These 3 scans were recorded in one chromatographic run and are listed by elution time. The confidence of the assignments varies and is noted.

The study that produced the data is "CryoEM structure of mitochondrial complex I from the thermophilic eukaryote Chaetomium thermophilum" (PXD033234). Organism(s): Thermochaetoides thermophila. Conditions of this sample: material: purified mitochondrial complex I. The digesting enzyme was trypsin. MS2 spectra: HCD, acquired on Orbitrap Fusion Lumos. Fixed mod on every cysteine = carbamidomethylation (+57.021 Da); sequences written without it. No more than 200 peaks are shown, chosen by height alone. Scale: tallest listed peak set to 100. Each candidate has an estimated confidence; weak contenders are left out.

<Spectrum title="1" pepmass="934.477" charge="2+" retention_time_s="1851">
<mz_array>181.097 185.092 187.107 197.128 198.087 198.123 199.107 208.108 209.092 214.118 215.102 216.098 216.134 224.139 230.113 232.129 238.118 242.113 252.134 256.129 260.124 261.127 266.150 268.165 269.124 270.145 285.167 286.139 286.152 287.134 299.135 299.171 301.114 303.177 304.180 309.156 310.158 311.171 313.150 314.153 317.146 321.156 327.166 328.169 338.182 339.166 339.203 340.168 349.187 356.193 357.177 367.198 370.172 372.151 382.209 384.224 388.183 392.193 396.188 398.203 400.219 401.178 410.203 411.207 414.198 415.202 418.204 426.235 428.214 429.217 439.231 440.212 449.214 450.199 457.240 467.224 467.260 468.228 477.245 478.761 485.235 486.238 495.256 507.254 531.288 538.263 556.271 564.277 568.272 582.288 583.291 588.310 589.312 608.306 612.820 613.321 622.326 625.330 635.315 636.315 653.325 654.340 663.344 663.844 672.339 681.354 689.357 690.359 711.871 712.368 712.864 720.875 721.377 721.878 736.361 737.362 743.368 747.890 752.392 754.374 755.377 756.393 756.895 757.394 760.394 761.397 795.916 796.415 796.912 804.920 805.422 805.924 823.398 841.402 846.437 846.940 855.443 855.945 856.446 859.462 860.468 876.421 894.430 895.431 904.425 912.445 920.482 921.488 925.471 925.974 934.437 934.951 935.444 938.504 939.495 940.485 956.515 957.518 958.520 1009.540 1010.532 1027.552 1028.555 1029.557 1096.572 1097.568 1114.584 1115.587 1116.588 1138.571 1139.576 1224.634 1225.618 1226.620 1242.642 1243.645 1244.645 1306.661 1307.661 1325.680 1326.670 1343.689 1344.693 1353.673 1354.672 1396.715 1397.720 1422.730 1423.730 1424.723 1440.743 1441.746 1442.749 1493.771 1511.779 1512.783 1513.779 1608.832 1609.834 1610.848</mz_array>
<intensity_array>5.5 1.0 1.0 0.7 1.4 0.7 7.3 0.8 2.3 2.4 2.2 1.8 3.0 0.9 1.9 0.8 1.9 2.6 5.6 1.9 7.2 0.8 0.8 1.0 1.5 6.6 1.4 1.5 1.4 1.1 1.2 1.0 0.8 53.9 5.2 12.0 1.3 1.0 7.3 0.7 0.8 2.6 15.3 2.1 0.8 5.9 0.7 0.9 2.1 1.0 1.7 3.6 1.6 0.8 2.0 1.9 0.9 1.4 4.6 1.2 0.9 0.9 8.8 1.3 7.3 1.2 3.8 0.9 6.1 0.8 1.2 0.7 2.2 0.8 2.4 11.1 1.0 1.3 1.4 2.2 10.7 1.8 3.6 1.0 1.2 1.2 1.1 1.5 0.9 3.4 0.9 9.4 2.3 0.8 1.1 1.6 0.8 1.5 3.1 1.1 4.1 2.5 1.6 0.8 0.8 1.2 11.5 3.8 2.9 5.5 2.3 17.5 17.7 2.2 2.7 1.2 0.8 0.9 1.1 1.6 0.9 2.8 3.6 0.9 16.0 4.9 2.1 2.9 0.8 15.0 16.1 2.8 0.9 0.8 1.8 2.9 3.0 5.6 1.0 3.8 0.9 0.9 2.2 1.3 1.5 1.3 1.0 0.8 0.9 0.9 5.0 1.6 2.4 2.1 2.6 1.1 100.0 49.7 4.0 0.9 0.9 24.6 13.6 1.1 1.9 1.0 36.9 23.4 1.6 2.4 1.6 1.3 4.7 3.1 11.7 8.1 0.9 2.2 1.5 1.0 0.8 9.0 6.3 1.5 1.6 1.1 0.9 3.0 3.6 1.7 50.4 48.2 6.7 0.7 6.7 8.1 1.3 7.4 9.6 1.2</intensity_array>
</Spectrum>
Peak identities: [(303.177, "y2 +QR"), (418.204, "y3 +D"), (531.288, "y4 +I"), (588.310, "y5 +G"), (689.357, "y6 +T"), (760.394, "y7 +A"), (859.462, "y8 +V"), (956.515, "y9 +P"), (478.761, "y9++"), (1027.552, "y10 +A"), (1114.584, "y11 +S"), (1242.642, "y12 +Q"), (1343.689, "y13 +T"), (1440.743, "y14 +P"), (720.875, "y14++"), (1511.779, "y15 +A"), (756.393, "y15++"), (1608.832, "y16 +P"), (804.920, "y16++"), (855.443, "y17++ +T"), (260.124, "b3 +SAT"), (357.177, "b4 +P"), (428.214, "b5 +A"), (754.374, "b8 +PTQ"), (841.402, "b9 +S"), (912.445, "b10 +A"), (285.167, "y2-H2O"), (286.152, "y2-NH3"), (401.178, "y3-NH3"), (743.368, "y7-NH3"), (938.504, "y9-H2O"), (939.495, "y9-NH3"), (1009.540, "y10-H2O"), (1096.572, "y11-H2O"), (1224.634, "y12-H2O"), (1225.618, "y12-NH3"), (612.820, "y12-H2O++"), (1325.680, "y13-H2O"), (663.344, "y13-H2O++"), (1422.730, "y14-H2O"), (711.871, "y14-H2O++"), (712.368, "y14-NH3++"), (1493.771, "y15-H2O"), (795.916, "y16-H2O++"), (846.437, "y17-H2O++"), (242.113, "b3-H2O"), (339.166, "b4-H2O"), (410.203, "b5-H2O"), (507.254, "b6-H2O"), (608.306, "b7-H2O"), (736.361, "b8-H2O"), (823.398, "b9-H2O"), (894.430, "b10-H2O"), (232.129, "a3"), (400.219, "a5"), (925.471, "p-H2O++"), (181.097, "internal TP-H2O"), (197.128, "internal PV"), (198.087, "internal QS-H2O"), (199.107, "internal TP"), (216.098, "internal QS"), (230.113, "internal TQ"), (238.118, "internal SAP-H2O"), (252.134, "internal ATP-H2O"), (256.129, "internal SAP"), (266.150, "internal PAP"), (268.165, "internal APV"), (269.124, "internal QSA-H2O"), (270.145, "internal ATP"), (286.139, "internal GID"), (287.134, "internal QSA"), (299.135, "internal TQS-H2O"), (309.156, "internal PTQ-H2O"), (317.146, "internal TQS"), (327.166, "internal PTQ"), (339.203, "internal APVA"), (367.198, "internal TPAP"), (388.183, "internal TQSA"), (398.203, "internal APTQ"), (414.198, "internal PTQS"), (426.235, "internal PVATG"), (485.235, "internal PTQSA"), (495.256, "internal PAPTQ"), (582.288, "internal PAPTQS"), (261.127, "b3 isotope"), (304.180, "y2 isotope"), (310.158, "internal PTQ-H2O isotope"), (328.169, "internal PTQ isotope"), (340.168, "b4-H2O isotope"), (411.207, "b5-H2O isotope"), (415.202, "internal PTQS isotope"), (429.217, "b5 isotope"), (486.238, "internal PTQSA isotope"), (583.291, "internal PAPTQS isotope"), (589.312, "y5 isotope"), (613.321, "y12-H2O++ isotope"), (663.844, "y13-H2O++ isotope"), (690.359, "y6 isotope"), (712.864, "y14-NH3++ isotope"), (721.377, "y14++ isotope"), (721.878, "y14++ 2nd isotope"), (737.362, "b8-H2O isotope"), (755.377, "b8 isotope"), (756.895, "y15++ isotope"), (757.394, "y15++ 2nd isotope"), (761.397, "y7 isotope"), (796.415, "y16-H2O++ isotope"), (796.912, "y16-H2O++ 2nd isotope"), (805.422, "y16++ isotope"), (805.924, "y16++ 2nd isotope"), (846.940, "y17-H2O++ isotope"), (855.945, "y17++ isotope"), (856.446, "y17++ 2nd isotope"), (860.468, "y8 isotope"), (895.431, "b10-H2O isotope"), (925.974, "p-H2O++ isotope"), (957.518, "y9 isotope"), (958.520, "y9 2nd isotope"), (1028.555, "y10 isotope"), (1029.557, "y10 2nd isotope"), (1097.568, "y11-H2O isotope"), (1115.587, "y11 isotope"), (1116.588, "y11 2nd isotope"), (1226.620, "y12-NH3 isotope"), (1243.645, "y12 isotope"), (1244.645, "y12 2nd isotope"), (1344.693, "y13 isotope"), (1423.730, "y14-H2O isotope"), (1424.723, "y14-H2O 2nd isotope"), (1441.746, "y14 isotope"), (1442.749, "y14 2nd isotope"), (1512.783, "y15 isotope"), (1513.779, "y15 2nd isotope"), (1609.834, "y16 isotope"), (1610.848, "y16 2nd isotope")]
Rank 1: SATPAPTQSAPVATGIDQR
P(correct): 99%
Modifications: none; Calculated mass: 1866.9436 Da; Cleavages seen: 16 of 18; From protein: 3-hydroxy-3-methylglutaryl coenzyme A reductase (CTHT_0055290, G0SBZ0); Position in protein: 1145-1163; Precursor neutral mass: 1866.939 Da

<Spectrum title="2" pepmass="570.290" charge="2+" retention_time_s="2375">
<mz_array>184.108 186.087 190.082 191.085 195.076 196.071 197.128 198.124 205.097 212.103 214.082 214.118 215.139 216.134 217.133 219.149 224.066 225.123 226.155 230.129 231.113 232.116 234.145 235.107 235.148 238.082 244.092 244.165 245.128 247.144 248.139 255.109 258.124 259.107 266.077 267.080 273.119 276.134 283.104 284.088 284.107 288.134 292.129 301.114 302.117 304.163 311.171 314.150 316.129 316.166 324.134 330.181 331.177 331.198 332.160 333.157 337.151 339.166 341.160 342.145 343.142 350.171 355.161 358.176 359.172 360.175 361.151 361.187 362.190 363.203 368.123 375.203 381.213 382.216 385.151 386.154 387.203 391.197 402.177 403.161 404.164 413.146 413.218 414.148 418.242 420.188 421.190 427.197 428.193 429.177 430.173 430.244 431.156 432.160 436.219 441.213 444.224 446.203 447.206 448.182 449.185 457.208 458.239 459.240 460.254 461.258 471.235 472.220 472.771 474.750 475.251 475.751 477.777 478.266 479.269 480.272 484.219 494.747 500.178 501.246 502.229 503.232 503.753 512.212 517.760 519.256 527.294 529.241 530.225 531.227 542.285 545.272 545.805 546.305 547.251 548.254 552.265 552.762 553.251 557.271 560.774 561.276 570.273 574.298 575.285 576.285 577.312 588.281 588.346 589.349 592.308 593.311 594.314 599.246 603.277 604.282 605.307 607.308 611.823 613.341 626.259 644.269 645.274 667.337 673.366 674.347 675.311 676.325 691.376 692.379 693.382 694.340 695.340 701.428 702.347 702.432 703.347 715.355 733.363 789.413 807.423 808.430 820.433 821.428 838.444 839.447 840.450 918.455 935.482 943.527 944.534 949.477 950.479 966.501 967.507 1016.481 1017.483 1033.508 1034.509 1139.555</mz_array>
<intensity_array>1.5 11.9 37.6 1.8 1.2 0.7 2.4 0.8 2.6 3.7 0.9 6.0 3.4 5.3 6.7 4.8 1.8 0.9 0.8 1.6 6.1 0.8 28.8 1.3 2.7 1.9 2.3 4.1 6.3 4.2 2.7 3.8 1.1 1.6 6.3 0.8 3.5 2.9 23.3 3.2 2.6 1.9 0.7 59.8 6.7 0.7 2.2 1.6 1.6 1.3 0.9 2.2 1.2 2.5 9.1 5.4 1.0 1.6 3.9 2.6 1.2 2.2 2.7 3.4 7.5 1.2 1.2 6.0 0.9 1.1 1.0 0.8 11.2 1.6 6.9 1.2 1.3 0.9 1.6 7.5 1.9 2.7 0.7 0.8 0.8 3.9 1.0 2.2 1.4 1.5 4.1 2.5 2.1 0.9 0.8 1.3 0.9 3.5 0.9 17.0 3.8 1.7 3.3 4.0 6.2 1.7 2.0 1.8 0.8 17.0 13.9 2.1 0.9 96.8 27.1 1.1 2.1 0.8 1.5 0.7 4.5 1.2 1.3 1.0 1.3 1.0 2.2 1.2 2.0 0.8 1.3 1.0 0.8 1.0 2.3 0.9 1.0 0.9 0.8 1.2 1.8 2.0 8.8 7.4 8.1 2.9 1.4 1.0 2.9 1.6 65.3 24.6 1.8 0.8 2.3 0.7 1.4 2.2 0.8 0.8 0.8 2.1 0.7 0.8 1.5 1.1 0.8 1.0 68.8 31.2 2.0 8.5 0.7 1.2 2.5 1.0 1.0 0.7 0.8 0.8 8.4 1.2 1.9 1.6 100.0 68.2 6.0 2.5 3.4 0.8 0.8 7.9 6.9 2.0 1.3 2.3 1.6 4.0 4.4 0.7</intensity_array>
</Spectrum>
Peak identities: [(244.165, "y2 +PK"), (331.198, "y3 +S"), (607.308, "y5 +FE"), (694.340, "y6 +S"), (807.423, "y7 +L"), (935.482, "y8 +Q"), (205.097, "b2 +GF"), (333.157, "b3 +Q"), (226.155, "y2-H2O"), (676.325, "y6-H2O"), (789.413, "y7-H2O"), (918.455, "y8-NH3"), (459.240, "y8-H2O++"), (316.129, "b3-NH3"), (695.340, "y6 isotope"), (808.430, "y7 isotope")]
Rank 1: GFQLSFESPK
P(correct): 70%
Other contenders: GFQLSEFSPK (20%)
Precursor neutral mass: 1138.565 Da
Likely also present: DGQFVNPFSK, 2+, precursor 569.78. Ions: y2 234.145, b3 301.114, y3 381.213, b4 448.182, y4 478.266, b5 547.251, y5 592.308, y6 691.376, y7 838.444, y8 966.501

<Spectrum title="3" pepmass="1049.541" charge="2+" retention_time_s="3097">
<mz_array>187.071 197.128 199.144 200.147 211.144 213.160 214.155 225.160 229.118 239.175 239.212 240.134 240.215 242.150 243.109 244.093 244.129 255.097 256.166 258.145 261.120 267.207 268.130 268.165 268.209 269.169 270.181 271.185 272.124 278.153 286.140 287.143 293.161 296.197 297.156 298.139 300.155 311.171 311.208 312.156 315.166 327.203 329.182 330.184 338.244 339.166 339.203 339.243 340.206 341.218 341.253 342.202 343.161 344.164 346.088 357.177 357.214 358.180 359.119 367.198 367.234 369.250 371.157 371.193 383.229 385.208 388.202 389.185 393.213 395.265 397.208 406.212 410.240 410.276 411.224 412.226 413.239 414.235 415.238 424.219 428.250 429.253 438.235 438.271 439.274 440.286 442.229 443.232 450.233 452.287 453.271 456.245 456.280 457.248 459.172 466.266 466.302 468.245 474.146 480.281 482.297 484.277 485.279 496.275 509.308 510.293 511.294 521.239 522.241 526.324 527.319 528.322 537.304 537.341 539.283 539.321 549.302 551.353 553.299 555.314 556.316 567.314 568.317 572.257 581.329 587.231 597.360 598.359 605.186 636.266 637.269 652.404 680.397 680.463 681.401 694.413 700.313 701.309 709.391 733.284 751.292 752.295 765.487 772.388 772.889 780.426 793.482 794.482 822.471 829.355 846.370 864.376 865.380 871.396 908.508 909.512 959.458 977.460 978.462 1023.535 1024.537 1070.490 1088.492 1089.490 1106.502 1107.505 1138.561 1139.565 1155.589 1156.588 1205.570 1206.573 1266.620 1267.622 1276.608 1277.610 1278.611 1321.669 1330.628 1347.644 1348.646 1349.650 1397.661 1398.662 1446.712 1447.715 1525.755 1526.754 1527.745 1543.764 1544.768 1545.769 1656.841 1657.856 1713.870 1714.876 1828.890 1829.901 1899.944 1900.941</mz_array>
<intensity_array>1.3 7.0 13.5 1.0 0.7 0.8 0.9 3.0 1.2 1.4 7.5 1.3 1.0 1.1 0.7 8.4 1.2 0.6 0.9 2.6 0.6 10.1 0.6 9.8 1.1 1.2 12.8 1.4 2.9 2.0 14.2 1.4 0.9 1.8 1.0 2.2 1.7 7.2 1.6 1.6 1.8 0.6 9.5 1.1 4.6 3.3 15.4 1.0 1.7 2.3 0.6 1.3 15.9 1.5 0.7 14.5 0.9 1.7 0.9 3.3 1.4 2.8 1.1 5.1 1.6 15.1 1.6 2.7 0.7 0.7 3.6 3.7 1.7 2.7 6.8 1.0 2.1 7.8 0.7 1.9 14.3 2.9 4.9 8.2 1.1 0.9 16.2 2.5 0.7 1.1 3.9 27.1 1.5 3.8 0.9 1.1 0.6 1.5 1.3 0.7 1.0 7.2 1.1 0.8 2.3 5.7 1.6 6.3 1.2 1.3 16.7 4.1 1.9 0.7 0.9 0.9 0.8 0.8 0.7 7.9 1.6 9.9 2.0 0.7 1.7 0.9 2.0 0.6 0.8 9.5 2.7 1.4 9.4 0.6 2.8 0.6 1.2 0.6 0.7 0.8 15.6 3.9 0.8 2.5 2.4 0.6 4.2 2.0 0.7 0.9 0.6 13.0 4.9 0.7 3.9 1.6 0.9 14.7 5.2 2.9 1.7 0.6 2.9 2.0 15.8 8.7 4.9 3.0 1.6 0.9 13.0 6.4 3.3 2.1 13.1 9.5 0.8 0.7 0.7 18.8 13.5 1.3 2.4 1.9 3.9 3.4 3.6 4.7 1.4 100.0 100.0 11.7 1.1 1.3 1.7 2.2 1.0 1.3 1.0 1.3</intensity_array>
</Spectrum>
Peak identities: [(278.153, "y2 +MK"), (406.212, "y3 +Q"), (521.239, "y4 +D"), (636.266, "y5 +D"), (751.292, "y6 +D"), (864.376, "y7 +L"), (977.460, "y8 +L"), (1106.502, "y9 +E"), (1205.570, "y10 +V"), (1276.608, "y11 +A"), (1347.644, "y12 +A"), (1446.712, "y13 +V"), (1543.764, "y14 +P"), (772.388, "y14++"), (1656.841, "y15 +I"), (1713.870, "y16 +G"), (1828.890, "y17 +D"), (1899.944, "y18 +A"), (199.144, "b2 +VV"), (270.181, "b3 +A"), (385.208, "b4 +D"), (442.229, "b5 +G"), (555.314, "b6 +I"), (822.471, "b9 +PVA"), (388.202, "y3-H2O"), (389.185, "y3-NH3"), (733.284, "y6-H2O"), (846.370, "y7-H2O"), (959.458, "y8-H2O"), (1088.492, "y9-H2O"), (1330.628, "y12-NH3"), (1525.755, "y14-H2O"), (367.198, "b4-H2O"), (424.219, "b5-H2O"), (537.304, "b6-H2O"), (357.214, "a4"), (414.235, "a5"), (527.319, "a6"), (794.482, "a9"), (187.071, "internal AD"), (197.128, "internal PV"), (211.144, "internal IP"), (229.118, "internal VE"), (242.150, "internal VAA"), (244.093, "internal DQ"), (268.165, "internal GIP"), (286.140, "internal VAD"), (300.155, "internal AVE"), (339.203, "internal PVAA"), (341.218, "internal VAAV"), (342.202, "internal VEL"), (343.161, "internal VADG"), (346.088, "internal DDD"), (357.177, "internal ADGI"), (359.119, "internal DDQ"), (367.234, "internal GIPV"), (371.193, "internal AAVE"), (413.239, "internal AVEL"), (438.271, "internal PVAAV"), (459.172, "internal LDDD"), (474.146, "internal DDDQ"), (567.314, "internal PVAAVE"), (200.147, "b2 isotope"), (269.169, "internal GIP isotope"), (271.185, "b3 isotope"), (287.143, "internal VAD isotope"), (340.206, "internal PVAA isotope"), (344.164, "internal VADG isotope"), (358.180, "internal ADGI isotope"), (415.238, "a5 isotope"), (439.274, "internal PVAAV isotope"), (443.232, "b5 isotope"), (522.241, "y4 isotope"), (528.322, "a6 isotope"), (556.316, "b6 isotope"), (568.317, "internal PVAAVE isotope"), (637.269, "y5 isotope"), (752.295, "y6 isotope"), (772.889, "y14++ isotope"), (865.380, "y7 isotope"), (978.462, "y8 isotope"), (1089.490, "y9-H2O isotope"), (1107.505, "y9 isotope"), (1206.573, "y10 isotope"), (1277.610, "y11 isotope"), (1278.611, "y11 2nd isotope"), (1348.646, "y12 isotope"), (1349.650, "y12 2nd isotope"), (1447.715, "y13 isotope"), (1526.754, "y14-H2O isotope"), (1527.745, "y14-H2O 2nd isotope"), (1544.768, "y14 isotope"), (1545.769, "y14 2nd isotope"), (1657.856, "y15 isotope"), (1714.876, "y16 isotope"), (1829.901, "y17 isotope"), (1900.941, "y18 isotope")]
Rank 1: VVADGIPVAAVELLDDDQMK
P(correct): 99%
Modifications: none; Calculated mass: 2097.0664 Da; Cleavages seen: 17 of 19; From protein: D-lactate dehydrogenase (cytochrome) (CTHT_0073400, G0SHU4); Position in protein: 380-399; Precursor neutral mass: 2097.067 Da